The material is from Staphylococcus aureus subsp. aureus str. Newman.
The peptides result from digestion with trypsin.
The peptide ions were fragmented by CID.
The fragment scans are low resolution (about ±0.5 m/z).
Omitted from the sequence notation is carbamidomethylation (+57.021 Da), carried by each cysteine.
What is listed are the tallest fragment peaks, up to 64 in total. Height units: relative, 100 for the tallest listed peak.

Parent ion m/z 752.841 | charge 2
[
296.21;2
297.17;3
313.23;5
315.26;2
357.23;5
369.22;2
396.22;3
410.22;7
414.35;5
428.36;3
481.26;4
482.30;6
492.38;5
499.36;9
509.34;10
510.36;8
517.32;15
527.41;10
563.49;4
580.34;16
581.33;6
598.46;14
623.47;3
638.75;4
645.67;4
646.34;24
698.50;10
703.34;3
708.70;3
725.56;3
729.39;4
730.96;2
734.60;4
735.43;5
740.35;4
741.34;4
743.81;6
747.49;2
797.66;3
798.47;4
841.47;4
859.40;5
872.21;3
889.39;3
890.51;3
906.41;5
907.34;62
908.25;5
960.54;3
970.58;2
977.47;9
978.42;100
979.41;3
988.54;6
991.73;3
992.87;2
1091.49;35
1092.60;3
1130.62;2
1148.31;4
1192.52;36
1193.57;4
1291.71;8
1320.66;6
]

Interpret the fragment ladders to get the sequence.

Precursor m/z = 752.841, charge = 2+, neutral mass = 1503.667 Da.

y ladder as read from the C-terminus, with water plus a proton (19.018) as the base:
y? 357.23: +338.21 = a gap of unknown composition
y? 517.32: +160.09 = C(+57.02)
y? 646.34: +129.02 = E
y? 747.49: +101.15 = T
y? 907.34: +159.85 = C(+57.02)
y? 978.42: +71.08 = A
y? 1091.49: +113.07 = L/I
y? 1192.52: +101.03 = T
y? 1291.71: +99.19 = V
How far from the last y ion to MH+? 212.96 = a gap, perhaps G + R, or N + V

b ladder (N-terminus first), start = proton (1.007):
b? 313.23: +312.22 = possibly R + R
b? 414.35: +101.12 = T
b? 527.41: +113.06 = L/I
b? 598.46: +71.05 = A
b? 988.54: +390.08 = a gap of unknown composition
b? 1320.66: +332.12 = a gap of unknown composition
From the last b ion to the whole peptide (MH+, less water): 166.00 = a gap of unknown composition

The complement of y 357.23 lies 172.21 from b 1320.66: a gap, perhaps A + T, or D + G

Combined: (212.96 Da)VTLACTEC(172.21 Da)(166.00 Da). These steps give only the mass of each gap. Any L could be I.

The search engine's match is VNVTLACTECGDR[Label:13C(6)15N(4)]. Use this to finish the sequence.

212.96 Da is VN, whose residues add up to 213.111.
172.21 Da is GD, whose residues add up to 172.048.
166.00 Da is R[Label:13C(6)15N(4)], whose residues add up to 166.109.
Calculated mass 1503.669 Da; observed 1503.667 Da.

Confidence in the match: secure
Fragment assignments: 296.21 is b3-NH3 | 313.23 is b3 | 357.23 is y3 | 396.22 is b4-H2O | 414.35 is b4 | 499.36 is a5 | 509.34 is b5-H2O | 517.32 is y4 | 527.41 is b5 | 580.34 is b6-H2O | 598.46 is b6 | 646.34 is y5 | 703.34 is y12++ | 729.39 is y6-H2O | 740.35 is b7-H2O | 747.49 is y6 | 841.47 is b8-H2O | 889.39 is y7-H2O | 907.34 is y7 | 908.25 is y7 M+1 | 970.58 is b9-H2O | 978.42 is y8 | 979.41 is y8 M+1 | 988.54 is b9 | 1091.49 is y9 | 1092.60 is y9 M+1 | 1130.62 is b10-H2O | 1192.52 is y10 | 1193.57 is y10 M+1 | 1291.71 is y11 | 1320.66 is b12